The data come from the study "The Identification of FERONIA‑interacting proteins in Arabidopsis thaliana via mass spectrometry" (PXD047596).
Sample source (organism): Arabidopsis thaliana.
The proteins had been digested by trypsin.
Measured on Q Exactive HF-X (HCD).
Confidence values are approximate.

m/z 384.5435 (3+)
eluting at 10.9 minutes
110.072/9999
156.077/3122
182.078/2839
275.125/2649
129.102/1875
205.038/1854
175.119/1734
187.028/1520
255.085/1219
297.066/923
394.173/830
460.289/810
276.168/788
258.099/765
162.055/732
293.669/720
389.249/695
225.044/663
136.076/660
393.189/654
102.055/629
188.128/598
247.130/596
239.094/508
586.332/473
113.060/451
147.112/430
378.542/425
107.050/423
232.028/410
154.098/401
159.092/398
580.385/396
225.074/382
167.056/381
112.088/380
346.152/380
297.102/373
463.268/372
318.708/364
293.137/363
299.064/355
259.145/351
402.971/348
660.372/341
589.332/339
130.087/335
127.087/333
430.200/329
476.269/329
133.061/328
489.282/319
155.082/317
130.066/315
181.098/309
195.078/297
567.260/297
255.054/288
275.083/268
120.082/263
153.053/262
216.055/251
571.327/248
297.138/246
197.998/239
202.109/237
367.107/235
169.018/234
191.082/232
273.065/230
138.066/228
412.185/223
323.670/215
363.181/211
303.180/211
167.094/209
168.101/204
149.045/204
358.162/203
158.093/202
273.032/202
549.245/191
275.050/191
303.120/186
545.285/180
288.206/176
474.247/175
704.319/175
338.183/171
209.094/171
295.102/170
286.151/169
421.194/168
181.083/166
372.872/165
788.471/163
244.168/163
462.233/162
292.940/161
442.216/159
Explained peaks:
y1 +R: 175.119
y2 +T: 276.168
y3 +L: 389.249
y4 +A: 460.289
y5 +E: 589.332
y6 +A: 660.372
y7 +K: 788.471
y8++ +H: 463.268
y1-NH3: 158.093
y2-NH3: 259.145
y5-H2O: 571.327
b2-H2O: 209.094
b3-H2O: 346.152
b4-H2O: 474.247
b5-H2O: 545.285
a1: 102.055
prec-H2O+++: 378.542
immonium H: 110.072
immonium R-NH3: 112.088
Proposed sequence: EPHKAEALTR
How sure: secure, 99%
Modified residues: none; Formula: C49H82N16O16; Calculated mass: 1150.6095 Da; Precursor mass error: -0.7 ppm; Share of listed intensity explained: 32%; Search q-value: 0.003; Measured neutral mass: 1150.609 Da; Order not fixed by the main ion series: E1-P2